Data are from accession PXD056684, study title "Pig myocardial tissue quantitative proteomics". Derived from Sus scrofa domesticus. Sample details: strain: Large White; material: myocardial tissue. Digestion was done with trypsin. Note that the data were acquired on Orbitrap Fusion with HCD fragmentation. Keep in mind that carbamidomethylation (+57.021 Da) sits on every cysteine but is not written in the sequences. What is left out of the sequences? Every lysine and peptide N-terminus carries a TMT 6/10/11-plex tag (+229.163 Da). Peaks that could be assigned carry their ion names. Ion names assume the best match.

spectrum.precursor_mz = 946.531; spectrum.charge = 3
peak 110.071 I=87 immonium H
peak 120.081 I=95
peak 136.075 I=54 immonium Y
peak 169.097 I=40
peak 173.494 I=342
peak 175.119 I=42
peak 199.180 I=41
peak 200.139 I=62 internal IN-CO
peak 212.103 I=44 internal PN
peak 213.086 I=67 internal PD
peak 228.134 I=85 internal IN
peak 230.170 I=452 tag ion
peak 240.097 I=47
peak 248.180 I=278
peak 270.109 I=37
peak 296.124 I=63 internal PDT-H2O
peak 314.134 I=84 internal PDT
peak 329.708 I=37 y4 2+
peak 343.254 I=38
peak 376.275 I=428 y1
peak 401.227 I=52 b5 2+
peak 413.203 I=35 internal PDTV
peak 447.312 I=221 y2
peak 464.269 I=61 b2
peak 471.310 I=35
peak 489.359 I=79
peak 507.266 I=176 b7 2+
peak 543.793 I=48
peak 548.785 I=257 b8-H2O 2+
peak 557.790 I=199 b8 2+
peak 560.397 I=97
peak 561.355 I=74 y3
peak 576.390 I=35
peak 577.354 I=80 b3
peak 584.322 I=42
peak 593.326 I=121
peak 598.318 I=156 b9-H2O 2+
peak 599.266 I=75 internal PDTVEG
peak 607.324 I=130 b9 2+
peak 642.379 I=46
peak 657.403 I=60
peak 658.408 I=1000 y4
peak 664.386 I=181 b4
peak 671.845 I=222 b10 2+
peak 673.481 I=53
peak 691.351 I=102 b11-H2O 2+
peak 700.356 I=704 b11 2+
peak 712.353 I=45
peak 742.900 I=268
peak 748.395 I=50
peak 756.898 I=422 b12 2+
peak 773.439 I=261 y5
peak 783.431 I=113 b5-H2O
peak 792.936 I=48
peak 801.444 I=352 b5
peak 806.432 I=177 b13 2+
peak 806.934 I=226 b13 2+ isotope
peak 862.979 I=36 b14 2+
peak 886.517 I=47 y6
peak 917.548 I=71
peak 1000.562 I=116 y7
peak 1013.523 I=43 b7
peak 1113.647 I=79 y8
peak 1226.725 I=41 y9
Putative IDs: {"YALSHPDTVEGLVLINIDPNAK": 0.99}
Chemical formula: C123[13C]8H211N29[15N]2O38 | Bond coverage: 19 of 21 | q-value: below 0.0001 | Order not fixed by the main ion series: Y1-A2, P6-D7